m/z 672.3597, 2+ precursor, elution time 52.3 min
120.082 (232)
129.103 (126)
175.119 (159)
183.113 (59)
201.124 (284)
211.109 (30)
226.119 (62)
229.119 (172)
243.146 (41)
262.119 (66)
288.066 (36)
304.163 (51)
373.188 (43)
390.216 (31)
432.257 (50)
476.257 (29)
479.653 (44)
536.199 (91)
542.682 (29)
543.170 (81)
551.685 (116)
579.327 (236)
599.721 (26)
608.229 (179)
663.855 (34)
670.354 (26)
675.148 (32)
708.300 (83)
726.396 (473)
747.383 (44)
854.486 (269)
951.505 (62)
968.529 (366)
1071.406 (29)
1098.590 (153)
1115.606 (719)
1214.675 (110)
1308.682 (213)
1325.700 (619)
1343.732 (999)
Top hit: EVFNKFFKER, almost certain
Mods: none
Formula: C64H94N16O16
Calculated mass: 1342.7034 Da
Mass error: +1.1 ppm
Share of listed intensity explained: 53%
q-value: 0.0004
Protein's organism: Homo sapiens
Annotation:
120.082 → Imm-F
175.119 → y1
201.124 → a2
211.109 → b2-H2O
229.119 → b2
243.146 → NK internal
262.119 → FN internal
304.163 → y2
390.216 → FNK internal
432.257 → y3
476.257 → y7-NH3++
579.327 → y4
726.396 → y5
747.383 → b6-H2O
854.486 → y6
951.505 → y7-NH3
968.529 → y7
1115.606 → y8
1214.675 → y9

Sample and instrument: In terms of species, the sample is from Homo sapiens. Sample conditions: extract: MHC class I immunoprecipitated peptides. Which protease was used? None; the peptides were measured undigested. What were the spectra measured on? orbitrap.